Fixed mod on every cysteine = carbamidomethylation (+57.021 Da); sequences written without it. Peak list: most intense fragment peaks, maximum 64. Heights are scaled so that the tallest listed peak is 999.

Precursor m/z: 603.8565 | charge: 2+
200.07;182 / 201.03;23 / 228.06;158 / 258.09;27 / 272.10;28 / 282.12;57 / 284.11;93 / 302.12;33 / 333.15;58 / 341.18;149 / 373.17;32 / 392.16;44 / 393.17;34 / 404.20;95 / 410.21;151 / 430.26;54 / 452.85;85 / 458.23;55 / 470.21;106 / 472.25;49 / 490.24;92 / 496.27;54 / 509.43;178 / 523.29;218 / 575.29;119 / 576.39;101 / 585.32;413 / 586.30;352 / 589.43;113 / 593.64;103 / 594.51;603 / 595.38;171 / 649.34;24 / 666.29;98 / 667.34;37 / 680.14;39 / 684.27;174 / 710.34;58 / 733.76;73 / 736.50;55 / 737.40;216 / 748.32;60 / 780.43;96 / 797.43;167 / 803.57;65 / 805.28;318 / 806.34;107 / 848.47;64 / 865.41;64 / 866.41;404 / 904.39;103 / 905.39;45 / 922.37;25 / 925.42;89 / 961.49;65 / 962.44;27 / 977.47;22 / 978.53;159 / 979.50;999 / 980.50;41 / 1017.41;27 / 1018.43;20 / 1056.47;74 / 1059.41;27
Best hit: NILETLLQMK(+4)
ID confidence: 0.99
Theoretical neutral mass: 1205.6992 Da | Precursor mass error: -0.6 ppm | Cleavages seen: 7 of 9 | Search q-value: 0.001 | From protein: Small ribosomal subunit protein mS35 (MRPS35, P82673) | Measured neutral mass: 1205.698 Da | Order not shown by the fragments: N1-I2, T5-L6
Annotation: 282.12 y(2), 410.21 y(3), 523.29 y(4), 737.40 y(6), 866.41 y(7), 979.50 y(8), 490.24 y(8)(2+), 228.06 b(2), 341.18 b(3), 470.21 b(4), 684.27 b(6), 797.43 b(7), 925.42 b(8), 1056.47 b(9), 392.16 y(3)-18, 848.47 y(7)-18, 961.49 y(8)-18, 666.29 b(6)-18, 780.43 b(7)-17, 200.07 a(2), 594.51 parent-18(2+), 980.50 y(8) isotope

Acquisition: In terms of species, the sample is from Homo sapiens. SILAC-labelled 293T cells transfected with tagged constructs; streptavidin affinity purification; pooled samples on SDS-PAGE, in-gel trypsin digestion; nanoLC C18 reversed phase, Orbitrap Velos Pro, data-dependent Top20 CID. The sample: strain: 293T; material: cell lysate; extract: streptavidin affinity purification. The peptides come from proteins digested with trypsin. Instrument: LTQ Orbitrap Velos. Fragment tolerance: 0.5 m/z.